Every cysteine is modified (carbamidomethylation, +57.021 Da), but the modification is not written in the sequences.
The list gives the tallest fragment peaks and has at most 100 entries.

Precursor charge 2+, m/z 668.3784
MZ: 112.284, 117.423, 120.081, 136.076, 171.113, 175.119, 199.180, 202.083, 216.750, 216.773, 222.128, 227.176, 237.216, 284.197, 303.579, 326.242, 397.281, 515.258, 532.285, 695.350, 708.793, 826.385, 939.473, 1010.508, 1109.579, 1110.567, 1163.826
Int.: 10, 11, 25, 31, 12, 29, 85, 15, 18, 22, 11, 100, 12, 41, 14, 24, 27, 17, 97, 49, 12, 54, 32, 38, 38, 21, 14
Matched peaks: y1 +R at 175.119, y4 +PPY at 532.285, y5 +Y at 695.350, y6 +M at 826.385, y7 +L at 939.473, y8 +A at 1010.508, y9 +V at 1109.579, b2 +LI at 227.176, b3 +V at 326.242, b4 +A at 397.281, y4-NH3 at 515.258, a2 at 199.180, internal-VA at 171.113, internal-IVA at 284.197, imm Y at 136.076
Putative peptide: LIVALMYPPYR - 0.99
Molecular formula: C65H102N14O14S
Monoisotopic mass: 1334.7421 Da
Error: +0.1 ppm
Share of listed intensity explained: 78%
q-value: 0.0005
Neutral mass: 1334.742 Da
Order taken from the database: P8-Y10

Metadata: Digested with trypsin. The instrument was Q Exactive HF, and the fragmentation method was HCD.